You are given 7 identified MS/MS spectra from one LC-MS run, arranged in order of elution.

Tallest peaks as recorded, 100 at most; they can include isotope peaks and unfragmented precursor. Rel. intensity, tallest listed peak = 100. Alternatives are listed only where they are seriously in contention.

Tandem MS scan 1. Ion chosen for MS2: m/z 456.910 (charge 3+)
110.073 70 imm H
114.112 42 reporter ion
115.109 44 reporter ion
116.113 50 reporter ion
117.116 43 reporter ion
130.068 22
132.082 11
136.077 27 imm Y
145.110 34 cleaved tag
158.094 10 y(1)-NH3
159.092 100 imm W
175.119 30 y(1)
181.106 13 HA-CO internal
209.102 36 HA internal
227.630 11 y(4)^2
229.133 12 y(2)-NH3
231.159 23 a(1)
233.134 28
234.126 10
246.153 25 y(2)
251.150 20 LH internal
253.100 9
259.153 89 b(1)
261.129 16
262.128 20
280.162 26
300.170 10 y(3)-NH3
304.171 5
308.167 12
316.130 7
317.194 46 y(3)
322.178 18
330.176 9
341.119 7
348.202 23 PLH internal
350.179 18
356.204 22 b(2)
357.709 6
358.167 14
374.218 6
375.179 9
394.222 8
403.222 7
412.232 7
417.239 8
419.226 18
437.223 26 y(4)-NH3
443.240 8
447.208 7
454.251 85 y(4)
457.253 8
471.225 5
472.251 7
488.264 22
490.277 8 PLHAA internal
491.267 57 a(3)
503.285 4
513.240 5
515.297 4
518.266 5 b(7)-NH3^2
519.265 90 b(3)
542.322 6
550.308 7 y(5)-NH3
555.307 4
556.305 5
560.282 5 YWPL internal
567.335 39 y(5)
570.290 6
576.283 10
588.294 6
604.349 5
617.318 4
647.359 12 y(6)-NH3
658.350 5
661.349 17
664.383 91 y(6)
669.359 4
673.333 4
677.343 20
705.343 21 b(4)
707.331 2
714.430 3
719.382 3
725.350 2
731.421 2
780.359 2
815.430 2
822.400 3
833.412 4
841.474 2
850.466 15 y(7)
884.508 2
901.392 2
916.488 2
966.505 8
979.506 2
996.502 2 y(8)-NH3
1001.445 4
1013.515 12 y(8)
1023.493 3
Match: (itraq4)-NPYWPLHAAR
Assignment confidence: 99%

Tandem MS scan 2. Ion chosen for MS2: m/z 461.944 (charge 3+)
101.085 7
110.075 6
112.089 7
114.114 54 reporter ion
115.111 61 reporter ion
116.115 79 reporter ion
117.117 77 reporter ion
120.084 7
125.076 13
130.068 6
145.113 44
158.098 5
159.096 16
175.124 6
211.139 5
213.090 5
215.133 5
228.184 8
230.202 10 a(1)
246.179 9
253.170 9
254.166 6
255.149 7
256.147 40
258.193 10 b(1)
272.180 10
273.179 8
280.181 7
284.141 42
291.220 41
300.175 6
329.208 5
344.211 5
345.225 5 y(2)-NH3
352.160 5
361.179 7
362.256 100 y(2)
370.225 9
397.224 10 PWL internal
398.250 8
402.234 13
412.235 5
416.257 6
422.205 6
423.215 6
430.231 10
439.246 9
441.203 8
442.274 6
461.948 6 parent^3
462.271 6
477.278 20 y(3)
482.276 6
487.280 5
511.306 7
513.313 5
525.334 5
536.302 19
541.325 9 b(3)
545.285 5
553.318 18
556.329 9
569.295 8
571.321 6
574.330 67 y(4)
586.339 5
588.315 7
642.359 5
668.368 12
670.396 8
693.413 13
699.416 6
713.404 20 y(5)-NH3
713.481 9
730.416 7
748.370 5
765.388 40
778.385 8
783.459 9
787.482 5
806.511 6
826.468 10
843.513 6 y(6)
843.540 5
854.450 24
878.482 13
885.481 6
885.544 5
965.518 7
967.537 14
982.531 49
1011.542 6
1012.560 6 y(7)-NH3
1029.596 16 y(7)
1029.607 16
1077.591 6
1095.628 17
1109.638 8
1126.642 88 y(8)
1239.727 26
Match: (itraq4)-LPWLRPDAK(itraq4)
Assignment confidence: 99%

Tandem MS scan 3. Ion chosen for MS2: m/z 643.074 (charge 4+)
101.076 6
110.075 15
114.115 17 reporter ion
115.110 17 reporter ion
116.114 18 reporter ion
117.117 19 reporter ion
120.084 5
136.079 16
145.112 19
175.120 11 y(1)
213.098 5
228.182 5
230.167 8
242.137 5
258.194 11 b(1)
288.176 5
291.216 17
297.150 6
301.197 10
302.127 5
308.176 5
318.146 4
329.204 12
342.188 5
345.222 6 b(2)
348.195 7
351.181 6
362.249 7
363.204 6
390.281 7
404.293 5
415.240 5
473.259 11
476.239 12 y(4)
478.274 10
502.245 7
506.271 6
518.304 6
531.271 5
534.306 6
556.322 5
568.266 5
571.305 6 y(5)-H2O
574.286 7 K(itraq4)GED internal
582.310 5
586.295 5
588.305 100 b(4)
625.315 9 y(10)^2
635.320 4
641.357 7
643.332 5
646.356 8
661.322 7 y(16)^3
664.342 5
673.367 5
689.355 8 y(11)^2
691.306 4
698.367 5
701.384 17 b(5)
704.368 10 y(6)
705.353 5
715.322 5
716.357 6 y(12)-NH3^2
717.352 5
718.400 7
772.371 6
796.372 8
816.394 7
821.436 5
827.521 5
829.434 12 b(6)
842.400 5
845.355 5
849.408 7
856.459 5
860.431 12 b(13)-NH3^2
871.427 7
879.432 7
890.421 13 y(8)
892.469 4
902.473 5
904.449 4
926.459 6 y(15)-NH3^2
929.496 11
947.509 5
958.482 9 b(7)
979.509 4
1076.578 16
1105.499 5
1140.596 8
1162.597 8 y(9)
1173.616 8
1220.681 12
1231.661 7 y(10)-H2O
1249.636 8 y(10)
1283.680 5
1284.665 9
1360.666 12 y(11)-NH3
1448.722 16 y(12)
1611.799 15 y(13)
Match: (itraq4)-ISQDLQEYAQSK(itraq4)GEDIETAR
Assignment confidence: 99%

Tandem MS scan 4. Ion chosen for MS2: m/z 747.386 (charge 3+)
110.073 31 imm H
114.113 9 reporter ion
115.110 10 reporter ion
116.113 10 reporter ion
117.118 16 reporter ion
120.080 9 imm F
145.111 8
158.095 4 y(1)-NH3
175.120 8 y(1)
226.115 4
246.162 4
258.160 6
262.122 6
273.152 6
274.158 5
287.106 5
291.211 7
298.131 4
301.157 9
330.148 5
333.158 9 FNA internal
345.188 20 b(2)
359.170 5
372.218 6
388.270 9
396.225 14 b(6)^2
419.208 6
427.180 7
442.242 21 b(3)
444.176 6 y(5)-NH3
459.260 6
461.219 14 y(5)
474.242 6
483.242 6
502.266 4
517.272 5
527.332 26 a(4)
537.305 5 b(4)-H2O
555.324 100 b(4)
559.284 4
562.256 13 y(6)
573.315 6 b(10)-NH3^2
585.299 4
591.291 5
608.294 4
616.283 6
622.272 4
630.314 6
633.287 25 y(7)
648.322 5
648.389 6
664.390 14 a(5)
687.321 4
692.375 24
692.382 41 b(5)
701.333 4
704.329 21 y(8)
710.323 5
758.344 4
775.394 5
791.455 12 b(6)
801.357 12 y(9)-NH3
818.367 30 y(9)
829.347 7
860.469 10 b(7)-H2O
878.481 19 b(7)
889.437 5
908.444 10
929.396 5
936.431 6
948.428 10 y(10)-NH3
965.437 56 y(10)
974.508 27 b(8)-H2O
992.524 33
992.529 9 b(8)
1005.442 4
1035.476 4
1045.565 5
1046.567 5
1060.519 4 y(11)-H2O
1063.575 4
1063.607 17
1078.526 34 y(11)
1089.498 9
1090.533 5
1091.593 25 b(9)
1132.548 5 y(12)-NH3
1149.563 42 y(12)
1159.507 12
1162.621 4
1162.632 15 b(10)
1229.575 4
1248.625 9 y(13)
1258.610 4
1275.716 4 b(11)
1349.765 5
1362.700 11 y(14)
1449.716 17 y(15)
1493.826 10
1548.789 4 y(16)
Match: (itraq4)-EAPIHVSNVAIFNAATGGGDR
Assignment confidence: 99%

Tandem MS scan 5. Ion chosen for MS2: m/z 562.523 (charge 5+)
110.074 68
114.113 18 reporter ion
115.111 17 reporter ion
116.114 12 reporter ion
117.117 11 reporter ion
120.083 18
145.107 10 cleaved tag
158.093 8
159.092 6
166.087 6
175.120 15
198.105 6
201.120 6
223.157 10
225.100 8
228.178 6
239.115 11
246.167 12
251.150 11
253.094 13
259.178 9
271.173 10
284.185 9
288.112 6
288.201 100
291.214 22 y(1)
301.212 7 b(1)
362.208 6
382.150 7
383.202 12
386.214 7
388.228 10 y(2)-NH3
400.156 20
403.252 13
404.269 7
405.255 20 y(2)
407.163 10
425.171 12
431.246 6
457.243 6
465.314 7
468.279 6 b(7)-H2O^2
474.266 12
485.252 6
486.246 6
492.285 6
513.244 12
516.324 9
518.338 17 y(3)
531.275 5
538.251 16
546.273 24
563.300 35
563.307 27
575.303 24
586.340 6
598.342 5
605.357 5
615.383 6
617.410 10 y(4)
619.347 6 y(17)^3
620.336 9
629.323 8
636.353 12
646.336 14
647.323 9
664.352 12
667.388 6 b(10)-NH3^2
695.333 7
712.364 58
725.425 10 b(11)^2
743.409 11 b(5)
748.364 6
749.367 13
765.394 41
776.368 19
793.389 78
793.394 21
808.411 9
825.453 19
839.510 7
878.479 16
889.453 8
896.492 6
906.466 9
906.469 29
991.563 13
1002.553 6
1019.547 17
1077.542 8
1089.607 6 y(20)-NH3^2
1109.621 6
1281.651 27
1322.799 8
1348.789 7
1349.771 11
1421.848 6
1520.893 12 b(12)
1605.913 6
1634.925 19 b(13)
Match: (itraq4)-RAIEEPLRQIVANAGGEGSVVLNK(itraq4)
Assignment confidence: 90%
Further peaks fit a co-eluting peptide: (itraq4)-RFDTEILFDHIHTADLR, charge 4, m/z 561.54; its peaks: y(2) (288.201), y(4) (474.266), b(3) (563.300), b(4) (664.352), y(6) (712.364), b(5) (793.389), y(7) (825.453), b(6) (906.469), y(9) (1077.542), b(9) (1281.651)

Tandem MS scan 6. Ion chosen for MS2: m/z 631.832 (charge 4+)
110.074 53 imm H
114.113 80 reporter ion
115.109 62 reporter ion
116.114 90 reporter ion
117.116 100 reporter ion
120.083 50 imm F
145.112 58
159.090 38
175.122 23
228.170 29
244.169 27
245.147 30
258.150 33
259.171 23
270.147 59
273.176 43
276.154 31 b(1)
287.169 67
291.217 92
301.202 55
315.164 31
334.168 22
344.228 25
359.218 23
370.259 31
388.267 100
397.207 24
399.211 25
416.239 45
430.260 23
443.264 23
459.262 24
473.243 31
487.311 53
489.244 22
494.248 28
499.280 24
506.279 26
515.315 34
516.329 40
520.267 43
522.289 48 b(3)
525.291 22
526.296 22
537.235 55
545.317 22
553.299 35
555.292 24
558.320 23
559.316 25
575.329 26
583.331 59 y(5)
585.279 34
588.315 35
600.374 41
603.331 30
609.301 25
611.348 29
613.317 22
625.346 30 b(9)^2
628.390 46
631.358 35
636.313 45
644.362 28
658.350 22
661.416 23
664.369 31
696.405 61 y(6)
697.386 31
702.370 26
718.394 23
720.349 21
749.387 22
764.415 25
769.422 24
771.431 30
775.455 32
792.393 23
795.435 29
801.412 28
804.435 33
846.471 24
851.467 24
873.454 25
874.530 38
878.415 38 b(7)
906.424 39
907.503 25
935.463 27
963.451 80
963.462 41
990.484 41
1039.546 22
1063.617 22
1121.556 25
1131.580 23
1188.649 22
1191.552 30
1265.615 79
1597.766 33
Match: (itraq4)-MFVSPGDK(itraq4)VYEGMVIGIHTR
Assignment confidence: 90%

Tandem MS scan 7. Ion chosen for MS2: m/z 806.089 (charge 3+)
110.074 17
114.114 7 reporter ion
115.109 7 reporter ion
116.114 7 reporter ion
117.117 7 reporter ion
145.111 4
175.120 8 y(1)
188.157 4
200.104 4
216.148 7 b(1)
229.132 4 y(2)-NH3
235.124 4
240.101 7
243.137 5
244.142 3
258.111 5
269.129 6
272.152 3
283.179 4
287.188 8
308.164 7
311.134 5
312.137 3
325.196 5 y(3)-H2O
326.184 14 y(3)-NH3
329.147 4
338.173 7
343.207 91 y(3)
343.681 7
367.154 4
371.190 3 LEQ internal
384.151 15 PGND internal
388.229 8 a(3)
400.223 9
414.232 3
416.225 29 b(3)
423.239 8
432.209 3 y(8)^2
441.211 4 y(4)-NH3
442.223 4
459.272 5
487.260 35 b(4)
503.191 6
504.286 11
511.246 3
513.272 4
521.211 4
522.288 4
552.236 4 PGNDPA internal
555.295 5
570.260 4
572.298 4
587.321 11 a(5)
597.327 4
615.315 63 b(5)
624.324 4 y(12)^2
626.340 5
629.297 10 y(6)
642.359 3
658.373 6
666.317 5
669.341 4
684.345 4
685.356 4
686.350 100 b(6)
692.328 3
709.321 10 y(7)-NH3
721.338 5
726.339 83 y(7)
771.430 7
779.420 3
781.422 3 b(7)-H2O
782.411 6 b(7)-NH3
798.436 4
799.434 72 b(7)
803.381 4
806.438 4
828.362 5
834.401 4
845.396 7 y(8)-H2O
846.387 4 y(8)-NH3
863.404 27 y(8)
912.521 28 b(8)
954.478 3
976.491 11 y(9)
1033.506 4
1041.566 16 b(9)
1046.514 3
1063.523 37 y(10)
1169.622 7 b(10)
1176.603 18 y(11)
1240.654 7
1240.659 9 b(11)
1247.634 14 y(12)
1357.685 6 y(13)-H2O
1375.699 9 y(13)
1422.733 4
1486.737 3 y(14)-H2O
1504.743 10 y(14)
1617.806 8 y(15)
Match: (itraq4)-AAEAQALLEQAISIHPGNDPAR
Assignment confidence: 99%

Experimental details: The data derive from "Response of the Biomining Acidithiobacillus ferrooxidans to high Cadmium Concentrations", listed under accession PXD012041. The biological material was derived from Acidithiobacillus ferrooxidans ATCC 53993. Sample conditions: strain: ATCC 53993; material: cells; itraq mix: control (114), adapted to 100 mM CdSO4 (115), 60 min shock in 75 mM CdSO4 (116). The sample was digested using trypsin. The instrument used was TripleTOF 5600.